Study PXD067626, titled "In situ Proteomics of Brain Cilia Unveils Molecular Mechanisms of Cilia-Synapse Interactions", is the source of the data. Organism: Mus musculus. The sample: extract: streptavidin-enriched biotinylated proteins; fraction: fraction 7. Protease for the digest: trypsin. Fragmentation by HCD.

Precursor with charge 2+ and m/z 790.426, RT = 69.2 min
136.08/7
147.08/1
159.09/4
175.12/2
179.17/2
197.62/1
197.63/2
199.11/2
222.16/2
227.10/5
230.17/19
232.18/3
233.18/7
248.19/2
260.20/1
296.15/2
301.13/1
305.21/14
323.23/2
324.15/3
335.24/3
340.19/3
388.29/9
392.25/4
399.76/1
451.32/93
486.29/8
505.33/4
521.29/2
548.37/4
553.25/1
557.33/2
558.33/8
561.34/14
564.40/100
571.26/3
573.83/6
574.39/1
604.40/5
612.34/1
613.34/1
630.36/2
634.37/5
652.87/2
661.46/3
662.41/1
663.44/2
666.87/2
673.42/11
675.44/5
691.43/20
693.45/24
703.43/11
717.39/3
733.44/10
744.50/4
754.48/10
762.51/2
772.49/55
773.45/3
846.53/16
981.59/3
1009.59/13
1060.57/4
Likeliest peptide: (tmtpro)-ESLVLYHWTQ
Assignment confidence: 85%
Modified residues: a TMTpro tag on the N-terminus
Chemical formula: C68[13C]7H111N15[15N]2O20
Cleavages seen: 8 of 9
Protein match: Ganglioside-induced differentiation-associated protein 1-like 1 (Gdap1l1, Q8VE33)
Protein's organism: Mus musculus
Observed mass: 1578.837 Da
Specificity: one end was not made by the enzyme
Matched peaks: 136.08: immonium Y, 147.08: y1, 159.09: immonium W, 305.21: cleaved tag, 521.29: b2, 553.25: y4-H2O, 571.26: y4, 573.83: b7++, 634.37: b3, 666.87: b8++, 717.39: b9++, 733.44: b4, 846.53: b5, 981.59: a6, 1009.59: b6